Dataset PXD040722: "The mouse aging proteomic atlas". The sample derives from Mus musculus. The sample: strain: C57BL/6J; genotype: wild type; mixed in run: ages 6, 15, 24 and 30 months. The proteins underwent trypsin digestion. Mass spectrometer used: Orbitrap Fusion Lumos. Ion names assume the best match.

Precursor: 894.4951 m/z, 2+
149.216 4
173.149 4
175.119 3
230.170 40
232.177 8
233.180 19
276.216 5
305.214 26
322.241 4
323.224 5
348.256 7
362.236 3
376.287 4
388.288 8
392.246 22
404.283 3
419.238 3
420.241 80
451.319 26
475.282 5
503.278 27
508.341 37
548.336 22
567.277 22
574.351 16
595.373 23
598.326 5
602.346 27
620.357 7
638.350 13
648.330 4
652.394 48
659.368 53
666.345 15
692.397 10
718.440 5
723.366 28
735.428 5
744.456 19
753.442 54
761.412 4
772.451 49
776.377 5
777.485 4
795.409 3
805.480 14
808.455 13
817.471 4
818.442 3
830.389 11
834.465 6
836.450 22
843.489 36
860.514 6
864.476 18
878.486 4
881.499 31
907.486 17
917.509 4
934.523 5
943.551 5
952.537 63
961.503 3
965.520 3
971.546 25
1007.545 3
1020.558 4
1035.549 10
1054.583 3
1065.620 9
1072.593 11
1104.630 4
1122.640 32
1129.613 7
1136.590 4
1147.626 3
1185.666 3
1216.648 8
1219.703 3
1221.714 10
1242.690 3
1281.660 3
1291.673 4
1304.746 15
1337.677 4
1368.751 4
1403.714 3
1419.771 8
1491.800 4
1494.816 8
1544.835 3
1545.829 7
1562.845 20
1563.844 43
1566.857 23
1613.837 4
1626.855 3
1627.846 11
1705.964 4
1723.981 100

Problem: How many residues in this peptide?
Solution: Number of residues: 12.

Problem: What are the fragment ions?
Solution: 451.319 [y1]; 508.341 [y2]; 595.373 [y3]; 652.394 [y4]; 753.442 [y5]; 881.499 [y6]; 952.537 [y7]; 1065.620 [y8]; 1122.640 [y9]; 1221.714 [y10]; 1368.751 [y11]; 420.241 [b1]; 567.277 [b2]; 666.345 [b3]; 723.366 [b4]; 836.450 [b5]; 907.486 [b6]; 1035.549 [b7]; 1136.590 [b8]; 1337.677 [b11]; 735.428 [y5-H2O]; 864.476 [y6-NH3]; 934.523 [y7-H2O]; 1104.630 [y9-H2O]; 1304.746 [y11-CH4SO]; 503.278 [b2-CH4SO]; 602.346 [b3-CH4SO]; 648.330 [b3-H2O]; 659.368 [b4-CH4SO]; 772.451 [b5-CH4SO]; 818.442 [b5-H2O]; 843.489 [b6-CH4SO]; 971.546 [b7-CH4SO]; 1072.593 [b8-CH4SO]; 1129.613 [b9-CH4SO]; 1216.648 [b10-CH4SO]; 392.246 [a1]; 638.350 [a3]; 808.455 [a5]; 1007.545 [a7]; 305.214 [whole tag]

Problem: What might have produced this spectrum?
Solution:
1. (tmtpro)-DM(ox)VGIAQTGSGK(tmtpro) (99%)

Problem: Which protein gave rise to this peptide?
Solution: Probable ATP-dependent RNA helicase DDX17 (Ddx17, Q501J6), residues 131 to 142.

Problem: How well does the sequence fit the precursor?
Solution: Theory gives m/z 894.4945; the error is then +0.7 ppm.

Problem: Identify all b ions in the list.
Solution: b1, b2, b3, b4, b5, b6, b7, b8 and b11.

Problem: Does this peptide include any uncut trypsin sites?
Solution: No missed cleavages.